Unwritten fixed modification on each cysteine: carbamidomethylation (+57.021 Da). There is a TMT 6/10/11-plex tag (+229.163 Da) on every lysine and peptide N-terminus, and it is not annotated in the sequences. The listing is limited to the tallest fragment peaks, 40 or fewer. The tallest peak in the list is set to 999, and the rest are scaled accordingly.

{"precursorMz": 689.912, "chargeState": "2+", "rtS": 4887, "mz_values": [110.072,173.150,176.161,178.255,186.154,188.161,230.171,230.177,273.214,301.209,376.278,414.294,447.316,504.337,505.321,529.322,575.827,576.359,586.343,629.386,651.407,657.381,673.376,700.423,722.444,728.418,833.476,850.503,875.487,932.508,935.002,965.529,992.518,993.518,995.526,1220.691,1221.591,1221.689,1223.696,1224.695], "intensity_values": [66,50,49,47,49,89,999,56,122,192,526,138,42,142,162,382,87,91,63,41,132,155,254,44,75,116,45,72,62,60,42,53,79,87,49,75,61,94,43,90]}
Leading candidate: ALDQAFGAK (0.99)
Mods: only the fixed ones; Monoisotopic mass: 1377.8022 Da; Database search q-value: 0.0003; Protein match: Hydrogen:quinone oxidoreductase (Dhaf_2742, B8FWF6); Precursor neutral mass: 1377.809 Da; Cleavage: one end was not made by the enzyme; Stretches of unproven order: none
Annotation:
m/z 376.278: y1
m/z 447.316: y2
m/z 504.337: y3
m/z 651.407: y4
m/z 722.444: y5
m/z 850.503: y6
m/z 965.529: y7
m/z 301.209: b1
m/z 414.294: b2
m/z 529.322: b3
m/z 657.381: b4
m/z 728.418: b5
m/z 875.487: b6
m/z 932.508: b7
m/z 833.476: y6-NH3
m/z 273.214: a1
m/z 629.386: a4
m/z 700.423: a5
m/z 230.171: tag ion

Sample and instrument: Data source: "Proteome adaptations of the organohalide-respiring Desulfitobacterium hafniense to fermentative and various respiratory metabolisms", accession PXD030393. Sample origin: Desulfitobacterium hafniense DCB-2. Sample conditions: strain: DCB-2; material: cells; extract: OFF-Gel peptide fraction; fraction: 07. For digestion, trypsin was used. The measurements used Orbitrap Fusion Lumos as the mass spectrometer and HCD for fragmentation.